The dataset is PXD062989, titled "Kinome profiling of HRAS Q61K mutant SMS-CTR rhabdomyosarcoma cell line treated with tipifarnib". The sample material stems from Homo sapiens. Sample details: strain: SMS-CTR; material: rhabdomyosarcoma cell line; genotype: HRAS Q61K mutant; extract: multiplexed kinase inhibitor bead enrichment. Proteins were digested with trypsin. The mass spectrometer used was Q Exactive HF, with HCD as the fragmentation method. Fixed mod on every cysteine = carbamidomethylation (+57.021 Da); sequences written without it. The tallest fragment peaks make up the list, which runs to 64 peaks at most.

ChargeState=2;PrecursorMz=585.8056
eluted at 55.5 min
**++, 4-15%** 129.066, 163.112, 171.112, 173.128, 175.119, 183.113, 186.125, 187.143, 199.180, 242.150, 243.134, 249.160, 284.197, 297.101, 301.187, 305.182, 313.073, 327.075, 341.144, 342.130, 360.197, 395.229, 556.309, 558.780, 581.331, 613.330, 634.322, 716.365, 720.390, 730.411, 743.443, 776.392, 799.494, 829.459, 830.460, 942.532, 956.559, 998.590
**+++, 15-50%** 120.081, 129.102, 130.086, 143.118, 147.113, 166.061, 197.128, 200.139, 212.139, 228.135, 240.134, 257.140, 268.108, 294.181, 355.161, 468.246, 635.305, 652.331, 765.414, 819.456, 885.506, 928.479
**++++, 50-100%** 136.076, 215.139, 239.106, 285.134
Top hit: ELYLQETFK
Match probability: 99%
Modifications: none | Elemental formula: C55H83N11O17 | Mass error: -0.2 ppm | Precursor neutral mass: 1169.597 Da
Interpreted peaks: 120.081 Imm-F | 129.102 y1-H2O | 130.086 y1-NH3 | 136.076 Imm-Y | 147.113 y1 | 215.139 a2 | 243.134 b2 | 294.181 y2 | 395.229 y3 | 634.322 y5-H2O | 635.305 y5-NH3 | 652.331 y5 | 765.414 y6 | 928.479 y7